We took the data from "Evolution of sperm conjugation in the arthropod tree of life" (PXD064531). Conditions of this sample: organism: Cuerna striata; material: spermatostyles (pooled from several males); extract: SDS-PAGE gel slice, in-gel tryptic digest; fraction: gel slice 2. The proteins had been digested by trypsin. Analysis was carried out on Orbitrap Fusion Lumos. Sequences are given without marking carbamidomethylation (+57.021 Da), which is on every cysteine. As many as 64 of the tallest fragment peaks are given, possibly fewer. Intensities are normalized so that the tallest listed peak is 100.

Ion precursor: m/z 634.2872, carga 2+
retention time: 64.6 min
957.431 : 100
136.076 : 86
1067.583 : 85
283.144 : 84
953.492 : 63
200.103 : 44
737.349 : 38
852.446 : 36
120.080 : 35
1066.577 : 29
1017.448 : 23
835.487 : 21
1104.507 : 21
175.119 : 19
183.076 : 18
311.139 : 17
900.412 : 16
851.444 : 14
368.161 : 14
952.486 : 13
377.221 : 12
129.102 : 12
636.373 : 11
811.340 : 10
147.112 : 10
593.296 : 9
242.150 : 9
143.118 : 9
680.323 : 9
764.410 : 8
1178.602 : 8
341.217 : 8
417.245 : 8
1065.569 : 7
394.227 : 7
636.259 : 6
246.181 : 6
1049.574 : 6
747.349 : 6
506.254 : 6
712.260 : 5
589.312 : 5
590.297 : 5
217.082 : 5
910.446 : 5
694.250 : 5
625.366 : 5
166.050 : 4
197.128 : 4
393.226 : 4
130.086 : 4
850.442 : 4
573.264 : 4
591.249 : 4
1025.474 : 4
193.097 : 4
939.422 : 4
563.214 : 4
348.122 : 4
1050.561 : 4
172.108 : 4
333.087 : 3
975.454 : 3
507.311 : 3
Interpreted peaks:
147.112 y1 +K
246.181 y2 +V
377.221 y3 +M
593.296 y5 +SE
680.323 y6 +S
737.349 y7 +G
900.412 y8 +Y
957.431 y9 +G
1104.507 y10 +F
311.139 b2 +YF
368.161 b3 +G
129.102 y1-H2O
130.086 y1-NH3
939.422 y9-H2O
283.144 a2
217.082 internal-SE
348.122 internal-SEM
120.080 Imm-F
136.076 Imm-Y
Interpretation: YFGYGSSEMVK (firm, 99%)
Modifications: none
Chemical formula: C58H82N12O18S
Monoisotopic mass: 1266.5591 Da
Error: +0.6 ppm
Explained intensity: 47%
Protein match: L-2-hydroxyglutarate dehydrogenase, mitochondrial (g.32141, A0A1B6GLC0)
Neutral mass: 1266.560 Da
Stretches of unproven order: S7-E8